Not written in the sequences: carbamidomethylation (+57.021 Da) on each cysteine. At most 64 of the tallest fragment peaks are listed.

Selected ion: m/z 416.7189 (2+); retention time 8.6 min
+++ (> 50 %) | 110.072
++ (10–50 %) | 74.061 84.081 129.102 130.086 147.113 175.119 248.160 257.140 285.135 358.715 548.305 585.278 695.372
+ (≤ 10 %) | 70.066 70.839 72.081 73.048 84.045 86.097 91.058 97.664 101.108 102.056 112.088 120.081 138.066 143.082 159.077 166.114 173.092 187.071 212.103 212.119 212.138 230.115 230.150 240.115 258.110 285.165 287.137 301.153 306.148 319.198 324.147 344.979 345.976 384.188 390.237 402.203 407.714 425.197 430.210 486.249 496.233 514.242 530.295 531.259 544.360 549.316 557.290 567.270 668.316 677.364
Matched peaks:
y1 +K: 147.113
y2 +T: 248.160
y3 +A: 319.198
y4 +A: 390.237
y6 +GT: 548.305
y7 +F: 695.372
b2 +HF: 285.135
b5 +GTA: 514.242
b6 +A: 585.278
y1-H2O: 129.102
y1-NH3: 130.086
y2-H2O: 230.150
y6-H2O: 530.295
y7-H2O: 677.364
b3-H2O: 324.147
b4-H2O: 425.197
b5-H2O: 496.233
b6-H2O: 567.270
b7-H2O: 668.316
a2: 257.140
a5: 486.249
p-H2O^2+: 407.714
internal AA: 143.082
internal GT: 159.077
internal TA: 173.092
internal GTA-H2O: 212.103
internal GTA: 230.115
internal GTAA: 301.153
imm. T: 74.061
imm. K-NH3: 84.081
imm. K: 101.108
imm. H: 110.072
imm. F: 120.081
Top hit: HFGTAATK
Est. probability: 99%
Formula: C37H57N11O11
Monoisotopic mass: 831.4239 Da
Error: -0.8 ppm
Intensity explained: 77%
Backbone bonds with an ion: 6 of 7
Order not fixed by the main ion series: G3-T4

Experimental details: Calculus (<10 mg) decalcified with EDTA (Tryps-IN protocol); EDTA supernatant and washed pellet fractions digested with trypsin and Lys-C, C18 StageTip cleanup; LC-MS/MS on Orbitrap Q Exactive Plus. The peptides come from proteins digested with trypsin. The peptide ions were fragmented by HCD; the mass spectrometer was Q Exactive Plus.